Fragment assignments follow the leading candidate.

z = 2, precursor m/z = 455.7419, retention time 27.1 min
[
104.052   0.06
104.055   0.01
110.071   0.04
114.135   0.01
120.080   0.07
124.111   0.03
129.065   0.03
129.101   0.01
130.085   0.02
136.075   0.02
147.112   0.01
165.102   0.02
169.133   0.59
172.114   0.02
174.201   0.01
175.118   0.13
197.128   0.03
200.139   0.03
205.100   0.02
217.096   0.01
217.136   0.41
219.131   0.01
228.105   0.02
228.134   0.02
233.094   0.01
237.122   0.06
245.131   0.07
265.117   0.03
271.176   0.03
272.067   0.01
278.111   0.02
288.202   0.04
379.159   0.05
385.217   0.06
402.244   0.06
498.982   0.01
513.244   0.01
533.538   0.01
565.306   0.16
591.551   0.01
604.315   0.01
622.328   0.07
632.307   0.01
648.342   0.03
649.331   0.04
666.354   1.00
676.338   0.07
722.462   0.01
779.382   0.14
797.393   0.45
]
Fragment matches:
imm. M 104.052
imm. Y 136.075
y1 175.118
int(NI-28) 200.139
int(MT-28) 205.100
a2 217.136
int(NI) 228.134
int(MT) 233.094
int(TY-28) 237.122
b2 245.131
int(TY) 265.117
y2-17 271.176
int(YN) 278.111
y2 288.202
int(TYN) 379.159
y3-17 385.217
y3 402.244
y4 565.306
y5-18 648.342
y5-17 649.331
y5 666.354
y6-18 779.382
y6 797.393
ID: IMTYNIR
Est. probability: 0.99
Formula: C40H67N11O11S
Mass error: -5.5 ppm
Matched intensity: 71%
From protein: Endonuclease/exonuclease/phosphatase (Fjoh_1565, A5FJM3)
Species: Flavobacterium johnsoniae
Precursor neutral mass: 909.469 Da

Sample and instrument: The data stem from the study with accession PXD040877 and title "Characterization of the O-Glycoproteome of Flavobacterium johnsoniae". The sample is from Flavobacterium johnsoniae UW101. Conditions of this sample: strain: UW101; material: soluble fraction; extract: SDS-PAGE gel bands, trypsin digest. Protease used: trypsin. The instrument used was Orbitrap Fusion Lumos.